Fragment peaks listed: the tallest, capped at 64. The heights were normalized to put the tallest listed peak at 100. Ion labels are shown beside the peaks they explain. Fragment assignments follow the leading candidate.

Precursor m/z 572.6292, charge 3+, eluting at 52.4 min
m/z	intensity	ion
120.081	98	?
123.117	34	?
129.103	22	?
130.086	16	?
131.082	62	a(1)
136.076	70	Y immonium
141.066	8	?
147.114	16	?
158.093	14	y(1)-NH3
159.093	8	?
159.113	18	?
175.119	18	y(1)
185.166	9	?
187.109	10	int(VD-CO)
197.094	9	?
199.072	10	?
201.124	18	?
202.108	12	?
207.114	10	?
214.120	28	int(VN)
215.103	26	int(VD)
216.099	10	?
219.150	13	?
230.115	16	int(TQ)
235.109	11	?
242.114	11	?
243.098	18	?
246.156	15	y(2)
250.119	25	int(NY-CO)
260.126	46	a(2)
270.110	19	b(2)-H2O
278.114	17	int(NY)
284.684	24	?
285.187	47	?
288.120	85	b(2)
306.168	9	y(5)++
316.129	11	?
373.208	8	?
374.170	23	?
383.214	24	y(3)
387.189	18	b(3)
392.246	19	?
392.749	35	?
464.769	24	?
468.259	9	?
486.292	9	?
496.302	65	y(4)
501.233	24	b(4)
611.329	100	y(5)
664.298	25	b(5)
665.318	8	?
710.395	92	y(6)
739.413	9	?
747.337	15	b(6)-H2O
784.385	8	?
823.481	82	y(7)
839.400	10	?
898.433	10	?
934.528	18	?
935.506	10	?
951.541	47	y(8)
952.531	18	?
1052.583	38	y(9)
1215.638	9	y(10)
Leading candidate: (cam)-TEVNYTQLVDLHAR [75%]
Precursor neutral mass: 1714.866 Da

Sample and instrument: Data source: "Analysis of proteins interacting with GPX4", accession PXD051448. The material is from Homo sapiens. Sample details: strain: A375; material: cell lysate; genotype: empty vector; extract: anti-Flag immunoprecipitation. enzyme=trypsin. Run on LTQ Orbitrap, fragmented with HCD.